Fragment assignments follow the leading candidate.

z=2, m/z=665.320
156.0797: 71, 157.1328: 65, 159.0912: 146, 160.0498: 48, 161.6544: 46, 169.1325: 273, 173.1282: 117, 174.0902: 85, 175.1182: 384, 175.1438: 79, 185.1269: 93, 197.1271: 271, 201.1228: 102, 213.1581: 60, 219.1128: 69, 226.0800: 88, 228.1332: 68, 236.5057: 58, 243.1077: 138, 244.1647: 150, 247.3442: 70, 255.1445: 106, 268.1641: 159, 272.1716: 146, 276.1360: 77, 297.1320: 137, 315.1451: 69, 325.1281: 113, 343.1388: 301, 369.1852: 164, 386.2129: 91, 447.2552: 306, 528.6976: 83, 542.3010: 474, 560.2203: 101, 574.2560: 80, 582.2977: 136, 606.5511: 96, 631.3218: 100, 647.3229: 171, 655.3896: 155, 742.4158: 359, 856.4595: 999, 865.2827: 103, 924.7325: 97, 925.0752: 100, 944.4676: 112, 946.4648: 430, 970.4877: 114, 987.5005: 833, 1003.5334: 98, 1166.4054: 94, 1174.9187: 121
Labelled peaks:
y(8)	856.4595
y(9)	987.5005
y(5)	542.3010
y(1)	175.1182
y(7)	742.4158
b(2)	343.1388
y(3)-NH3	369.1852
y(6)	655.3896
immonium W	159.0912
y(2)	272.1716
int. SL-CO	173.1282
b(2)-H2O	325.1281
y(2)-NH3	255.1445
int. SL	201.1228
y(3)	386.2129
a(2)	315.1451
What it could be:
- [Acetyl]-NWMNSLGVNPR (99%)
PTMs: acetylation on the N-terminus | Calculated mass: 1328.6296 Da | Matched intensity: 51% | Residues whose order the peaks leave open: N1-W2, G7-V8

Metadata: The sample material stems from Homo sapiens. Sample conditions: material: monocyte culture supernatant (secretome); method: SDS-PAGE in-gel digest, nanoLC-MS/MS Q Exactive HCD, label-free. The digest was prepared with trypsin. Acquired with HCD fragmentation.